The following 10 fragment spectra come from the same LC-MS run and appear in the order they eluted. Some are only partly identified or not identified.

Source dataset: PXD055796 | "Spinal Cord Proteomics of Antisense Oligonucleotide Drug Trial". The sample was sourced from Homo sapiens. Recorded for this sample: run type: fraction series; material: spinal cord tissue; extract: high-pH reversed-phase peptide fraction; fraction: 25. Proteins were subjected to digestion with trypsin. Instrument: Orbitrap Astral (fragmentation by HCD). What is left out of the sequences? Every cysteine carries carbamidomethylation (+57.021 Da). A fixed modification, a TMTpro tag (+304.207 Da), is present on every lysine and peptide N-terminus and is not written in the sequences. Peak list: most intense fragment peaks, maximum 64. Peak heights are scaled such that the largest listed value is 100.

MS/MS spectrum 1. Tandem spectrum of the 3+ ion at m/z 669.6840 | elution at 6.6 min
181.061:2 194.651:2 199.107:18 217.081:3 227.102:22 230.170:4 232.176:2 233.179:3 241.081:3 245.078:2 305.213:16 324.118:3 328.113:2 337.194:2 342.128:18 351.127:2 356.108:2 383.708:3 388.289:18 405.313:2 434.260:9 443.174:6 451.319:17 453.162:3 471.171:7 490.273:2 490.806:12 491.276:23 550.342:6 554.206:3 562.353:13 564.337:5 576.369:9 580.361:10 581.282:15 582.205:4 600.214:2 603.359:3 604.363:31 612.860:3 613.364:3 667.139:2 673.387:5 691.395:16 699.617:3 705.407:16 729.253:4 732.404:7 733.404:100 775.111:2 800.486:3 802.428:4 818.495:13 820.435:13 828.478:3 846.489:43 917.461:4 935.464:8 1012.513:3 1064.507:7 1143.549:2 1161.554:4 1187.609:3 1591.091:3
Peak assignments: int PE-CO at 199.107, int ED-CO at 217.081, int PE at 227.102, int EE(-18.01) at 241.081, int ED at 245.078, whole tag at 305.213, int PED-H2O at 324.118, y3-H2O^2 at 337.194, int PED at 342.128, int DEE(-18.01) at 356.108, b1 at 434.260, y1 at 451.319, int PEDE at 471.171, b2 at 491.276, y2-H2O at 562.353, a3 at 576.369, y2 at 580.361, y7^2 at 581.282, int PEDEE(-18.01) at 582.205, b3 at 604.363, y3-H2O at 673.387, y3 at 691.395, a4 at 705.407, b4 at 733.404, y4-H2O at 802.428, a5 at 818.495, y4 at 820.435, b5-H2O at 828.478, b5 at 846.489, y5-H2O at 917.461, y5 at 935.464, y6 at 1064.507, y7-H2O at 1143.549, y7 at 1161.554, b8 at 1187.609
Ranking:
  EGLELPEDEE(-18.01)EK | 75%
  EGLELPEDEEE(-18.01)K | 10%
The site of the modification is ambiguous.

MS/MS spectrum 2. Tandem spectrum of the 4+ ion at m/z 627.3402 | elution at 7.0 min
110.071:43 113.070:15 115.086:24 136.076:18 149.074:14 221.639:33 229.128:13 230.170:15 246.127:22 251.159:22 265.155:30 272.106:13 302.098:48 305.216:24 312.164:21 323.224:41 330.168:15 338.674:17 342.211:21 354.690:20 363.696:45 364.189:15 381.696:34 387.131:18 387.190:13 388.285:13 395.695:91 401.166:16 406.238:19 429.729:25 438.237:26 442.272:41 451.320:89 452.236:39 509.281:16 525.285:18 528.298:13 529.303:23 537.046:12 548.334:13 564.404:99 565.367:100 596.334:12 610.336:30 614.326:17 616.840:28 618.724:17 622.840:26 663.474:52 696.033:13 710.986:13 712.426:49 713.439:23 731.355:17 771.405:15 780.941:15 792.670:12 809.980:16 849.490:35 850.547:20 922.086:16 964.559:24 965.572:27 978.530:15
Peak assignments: H immonium at 110.071, b1^2 at 221.639, b2^2 at 265.155, whole tag at 305.216, b3^2 at 338.674, b4^2 at 395.695, b1 at 442.272, y1 at 451.320, b5^2 at 452.236, b2 at 529.303, y2-NH3 at 548.334, y2 at 565.367, y7^2 at 610.336, prec-H2O^4 at 622.840, y3 at 712.426, y4 at 849.490, y5 at 978.530
Ranking:
  HSM(+15.99)NILN(+0.98)RIQEHFNK | 75%
  HSM(+15.99)NILNRIQ(+0.98)EHFNK | 15%

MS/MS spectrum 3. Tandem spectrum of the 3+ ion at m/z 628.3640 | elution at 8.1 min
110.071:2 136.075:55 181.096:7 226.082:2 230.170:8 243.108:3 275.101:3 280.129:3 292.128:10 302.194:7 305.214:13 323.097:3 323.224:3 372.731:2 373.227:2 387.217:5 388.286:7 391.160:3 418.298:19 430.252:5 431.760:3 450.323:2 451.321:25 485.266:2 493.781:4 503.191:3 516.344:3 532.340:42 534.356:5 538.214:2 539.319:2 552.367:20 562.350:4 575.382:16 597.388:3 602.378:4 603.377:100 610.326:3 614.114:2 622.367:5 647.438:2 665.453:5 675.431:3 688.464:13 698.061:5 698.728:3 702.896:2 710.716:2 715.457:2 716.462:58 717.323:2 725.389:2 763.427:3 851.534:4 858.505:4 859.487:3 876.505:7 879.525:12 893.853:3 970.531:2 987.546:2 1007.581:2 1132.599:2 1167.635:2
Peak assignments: Y immonium at 136.075, int QN(-17.03) at 226.082, int YQ at 292.128, whole tag at 305.214, b1 at 418.298, y5-NH3^2 at 430.252, y1 at 451.321, y6-H2O^2 at 493.781, int YQN(-17.03)N at 503.191, b2 at 532.340, y2-H2O at 534.356, y2 at 552.367, a3 at 575.382, b3 at 603.377, prec-H2O^3 at 622.367, y3-H2O at 647.438, y3 at 665.453, a4 at 688.464, b4 at 716.462, a5 at 851.534, y5-H2O at 858.505, y5-NH3 at 859.487, y5 at 876.505, b5 at 879.525, y6-NH3 at 987.546, b6 at 1007.581, y7 at 1167.635
Ranking:
  LNAIYQN(-17.03)NLTK | 40%
  LNAIYQNN(-17.03)LTK | 35%
The site of the modification is ambiguous.

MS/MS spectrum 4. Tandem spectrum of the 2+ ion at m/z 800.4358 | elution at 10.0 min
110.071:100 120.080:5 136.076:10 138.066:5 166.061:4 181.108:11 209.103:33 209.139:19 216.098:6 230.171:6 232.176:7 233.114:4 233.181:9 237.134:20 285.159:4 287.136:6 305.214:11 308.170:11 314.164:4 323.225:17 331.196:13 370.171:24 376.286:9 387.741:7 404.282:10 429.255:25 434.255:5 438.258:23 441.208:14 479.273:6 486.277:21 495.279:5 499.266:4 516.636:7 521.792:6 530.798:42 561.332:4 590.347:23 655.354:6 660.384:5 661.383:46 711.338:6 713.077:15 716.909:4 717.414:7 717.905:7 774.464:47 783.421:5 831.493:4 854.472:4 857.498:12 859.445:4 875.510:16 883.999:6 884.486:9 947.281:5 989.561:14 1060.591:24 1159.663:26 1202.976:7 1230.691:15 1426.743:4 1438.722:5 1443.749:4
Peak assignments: H immonium at 110.071, int AH-CO at 181.108, int AH at 209.103, int HV-CO at 209.139, int TN at 216.098, y2 at 233.114, int HV at 237.134, int TNA at 287.136, whole tag at 305.214, int VAH at 308.170, y3 at 370.171, a1 at 376.286, b1 at 404.282, y4 at 441.208, b3 at 590.347, b4 at 661.383, b5 at 774.464, b6-H2O at 857.498, b6 at 875.510, b7 at 989.561, b8 at 1060.591, b9 at 1159.663, b10 at 1230.691
Ranking:
  VADALTNAVAHVD | 99%
Molecular formula: C63[13C]7H115N17[15N]2O23
Protein: Hemoglobin subunit alpha (HBA1, P69905)

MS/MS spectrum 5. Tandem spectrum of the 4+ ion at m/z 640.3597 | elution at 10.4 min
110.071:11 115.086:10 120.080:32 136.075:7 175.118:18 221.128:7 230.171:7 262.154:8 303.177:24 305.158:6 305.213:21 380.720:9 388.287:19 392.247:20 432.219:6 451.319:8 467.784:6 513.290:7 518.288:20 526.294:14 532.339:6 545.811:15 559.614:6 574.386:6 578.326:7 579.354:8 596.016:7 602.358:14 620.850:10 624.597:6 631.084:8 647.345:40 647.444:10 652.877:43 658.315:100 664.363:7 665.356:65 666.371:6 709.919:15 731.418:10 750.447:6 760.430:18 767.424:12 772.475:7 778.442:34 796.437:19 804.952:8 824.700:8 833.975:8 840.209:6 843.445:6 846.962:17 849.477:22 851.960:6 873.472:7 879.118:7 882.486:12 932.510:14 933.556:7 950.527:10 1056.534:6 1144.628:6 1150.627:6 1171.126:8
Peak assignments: F immonium at 120.080, y1 at 175.118, y2 at 303.177, whole tag at 305.213, b1 at 392.247, y3 at 432.219, y6^2 at 545.811, b2 at 578.326, y7^2 at 602.358, b3-H2O at 647.345, int TLK at 647.444, y8^2 at 652.877, y5 at 658.315, b3 at 665.356, a4 at 750.447, b4-H2O at 760.430, b4 at 778.442, b5 at 849.477, b6-H2O at 932.510, b6 at 950.527
Ranking:
  SWSLATFRTLKPEEQR picked at isotope +1 | 90%
Molecular formula: C103[13C]14H187N27[15N]4O32
Protein: Plectin (PLEC, Q15149)

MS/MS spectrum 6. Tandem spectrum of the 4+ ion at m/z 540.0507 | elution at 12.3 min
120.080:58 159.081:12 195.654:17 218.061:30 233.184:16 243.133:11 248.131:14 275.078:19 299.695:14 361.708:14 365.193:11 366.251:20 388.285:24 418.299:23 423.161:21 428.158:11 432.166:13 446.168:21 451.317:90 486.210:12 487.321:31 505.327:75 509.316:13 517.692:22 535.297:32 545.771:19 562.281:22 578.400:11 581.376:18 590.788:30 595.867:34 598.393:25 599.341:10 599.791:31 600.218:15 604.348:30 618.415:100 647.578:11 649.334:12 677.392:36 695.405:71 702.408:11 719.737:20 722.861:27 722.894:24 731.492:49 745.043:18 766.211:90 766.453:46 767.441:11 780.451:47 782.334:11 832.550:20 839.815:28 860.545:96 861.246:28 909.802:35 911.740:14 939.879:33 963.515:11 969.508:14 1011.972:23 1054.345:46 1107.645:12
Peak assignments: F immonium at 120.080, int GC at 218.061, int LE at 243.133, y2^2 at 299.695, b1 at 418.299, int EVGC at 446.168, y1 at 451.317, b2-H2O at 487.321, b2 at 505.327, y8-H2O^2 at 562.281, y9-H2O^2 at 590.788, y2 at 598.393, y9^2 at 599.791, b3 at 618.415, y10^2 at 649.334, y3-H2O at 677.392, y3 at 695.405, prec^3 at 719.737, b4 at 731.492, y4 at 766.453, a5 at 832.550, b5 at 860.545, y7-H2O at 963.515
Ranking:
  LSLLEVGCGTGAN(-17.03)FK | 75%

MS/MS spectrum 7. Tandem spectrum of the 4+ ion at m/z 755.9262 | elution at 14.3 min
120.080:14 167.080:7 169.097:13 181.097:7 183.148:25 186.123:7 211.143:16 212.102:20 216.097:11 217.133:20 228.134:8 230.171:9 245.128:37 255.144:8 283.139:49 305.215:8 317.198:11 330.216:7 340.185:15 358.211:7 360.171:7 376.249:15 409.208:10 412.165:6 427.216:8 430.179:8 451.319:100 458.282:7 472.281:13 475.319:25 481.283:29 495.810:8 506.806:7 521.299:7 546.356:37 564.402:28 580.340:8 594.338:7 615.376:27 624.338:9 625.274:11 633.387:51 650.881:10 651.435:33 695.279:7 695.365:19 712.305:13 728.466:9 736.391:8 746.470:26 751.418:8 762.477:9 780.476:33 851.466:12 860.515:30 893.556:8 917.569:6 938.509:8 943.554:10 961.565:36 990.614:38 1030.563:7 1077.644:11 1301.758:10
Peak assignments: F immonium at 120.080, int PA at 169.097, int IP-CO at 183.148, int IP at 211.143, int NP at 212.102, int NT at 216.097, int PF-CO at 217.133, int LN at 228.134, int PF at 245.128, int PAN at 283.139, whole tag at 305.215, int PLE at 340.185, int PFI at 358.211, b1 at 376.249, int SPLE at 427.216, y1 at 451.319, b2 at 475.319, y6^2 at 495.810, b3 at 546.356, y2 at 564.402, b4-H2O at 615.376, int PANPNM at 625.274, b4 at 633.387, y3 at 651.435, b5-H2O at 728.466, b5 at 746.470, prec-NH3^4 at 751.418, y4 at 780.476, y13^2 at 851.466, b6 at 860.515, y5 at 893.556, b7-H2O at 943.554, b7 at 961.565, y6 at 990.614, y7 at 1077.644
Ranking:
  AVASLNTPFIPANPNMSPLESIK picked at isotope +1 | 98%
Molecular formula: C124[13C]14H225N29[15N]4O39S
Protein: Bifunctional epoxide hydrolase 2 (EPHX2, P34913)

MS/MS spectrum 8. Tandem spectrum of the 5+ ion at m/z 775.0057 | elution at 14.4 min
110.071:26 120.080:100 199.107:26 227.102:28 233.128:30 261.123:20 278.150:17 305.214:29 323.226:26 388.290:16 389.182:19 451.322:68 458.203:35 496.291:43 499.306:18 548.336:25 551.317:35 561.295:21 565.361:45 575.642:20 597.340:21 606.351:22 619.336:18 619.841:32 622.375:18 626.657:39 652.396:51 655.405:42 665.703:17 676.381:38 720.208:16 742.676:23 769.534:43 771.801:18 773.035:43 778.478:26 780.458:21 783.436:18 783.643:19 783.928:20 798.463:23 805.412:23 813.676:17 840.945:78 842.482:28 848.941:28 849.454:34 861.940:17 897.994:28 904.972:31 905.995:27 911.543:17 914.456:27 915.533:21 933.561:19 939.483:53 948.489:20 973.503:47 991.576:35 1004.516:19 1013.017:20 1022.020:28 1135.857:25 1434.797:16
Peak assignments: H immonium at 110.071, F immonium at 120.080, int PE-CO at 199.107, int PE at 227.102, int PY-CO at 233.128, int PY at 261.123, whole tag at 305.214, int PYQ at 389.182, y1 at 451.322, y6^2 at 496.291, y2-NH3 at 548.336, b6^2 at 551.317, y2 at 565.361, b7^2 at 619.841, y3 at 652.396, b8^2 at 676.381, b4 at 778.478, b10^2 at 783.436, b11^2 at 840.945, b12^2 at 904.972, b5 at 915.533, b13-H2O^2 at 939.483, b13^2 at 948.489, y6 at 991.576, b14-H2O^2 at 1013.017, b14^2 at 1022.020
Ranking:
  FNVLHWHIVDDQSFPYQSITFPELSNK picked at isotope +1 | 90%
  FNVLHWHIVDDQSFPYQ(+0.98)SITFPELSNK | 10%
A deamidated peptide is hard to tell from a heavier isotope of the unmodified one.
Molecular formula: C169[13C]14H267N39[15N]4O49
Protein: Beta-hexosaminidase subunit beta (HEXB, P07686)

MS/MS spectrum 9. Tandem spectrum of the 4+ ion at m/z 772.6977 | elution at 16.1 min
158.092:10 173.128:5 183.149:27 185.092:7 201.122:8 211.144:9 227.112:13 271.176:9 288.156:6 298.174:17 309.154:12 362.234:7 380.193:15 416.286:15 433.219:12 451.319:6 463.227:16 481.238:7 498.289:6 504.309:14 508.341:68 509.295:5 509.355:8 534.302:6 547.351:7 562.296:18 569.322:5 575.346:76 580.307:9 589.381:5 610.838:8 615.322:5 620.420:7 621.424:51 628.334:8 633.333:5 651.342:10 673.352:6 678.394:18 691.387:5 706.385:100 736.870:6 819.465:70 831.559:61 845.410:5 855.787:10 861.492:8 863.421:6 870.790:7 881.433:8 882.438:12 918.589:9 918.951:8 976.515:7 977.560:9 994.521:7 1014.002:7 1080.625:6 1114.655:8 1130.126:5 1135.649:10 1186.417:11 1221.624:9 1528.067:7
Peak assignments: int TV-CO at 173.128, int IP-CO at 183.149, int SP at 185.092, int TV at 201.122, int IP at 211.144, int SLS at 288.156, int LSP at 298.174, b1 at 362.234, y5^2 at 416.286, y1 at 451.319, b3 at 504.309, y2 at 508.341, a4 at 547.351, b4 at 575.346, y3 at 621.424, a5 at 678.394, b5 at 706.385, b6 at 819.465, y5 at 831.559, y6 at 918.589
Ranking:
  GAAAMIPGPQ(+0.98)TVATEIRSLSPIIGK | 80%
  GAAAMIPGPQTVATEIRSLSPIIGK picked at isotope +1 | 10%
A deamidated peptide is hard to tell from a heavier isotope of the unmodified one.
Protein: Band 4.1-like protein 1 (EPB41L1, Q9H4G0)

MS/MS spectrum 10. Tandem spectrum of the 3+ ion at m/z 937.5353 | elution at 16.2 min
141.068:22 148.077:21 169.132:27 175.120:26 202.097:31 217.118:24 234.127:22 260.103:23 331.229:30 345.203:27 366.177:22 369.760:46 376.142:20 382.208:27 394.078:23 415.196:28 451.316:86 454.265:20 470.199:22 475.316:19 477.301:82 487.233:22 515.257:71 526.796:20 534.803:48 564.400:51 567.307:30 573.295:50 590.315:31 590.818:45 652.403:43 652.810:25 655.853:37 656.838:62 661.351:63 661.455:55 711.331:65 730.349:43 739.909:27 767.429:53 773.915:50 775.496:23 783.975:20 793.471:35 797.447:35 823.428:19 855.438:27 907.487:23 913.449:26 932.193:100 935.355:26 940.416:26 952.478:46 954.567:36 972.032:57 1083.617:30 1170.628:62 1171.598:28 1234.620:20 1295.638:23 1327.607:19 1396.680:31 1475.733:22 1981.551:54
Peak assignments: y3^2 at 331.229, y1 at 451.316, y2 at 564.400, b3 at 652.403, y3 at 661.455, b4 at 767.429, y4 at 775.496
Ranking:
  VTFN(+0.98)GLNQMIVIELGTNPLK | 70%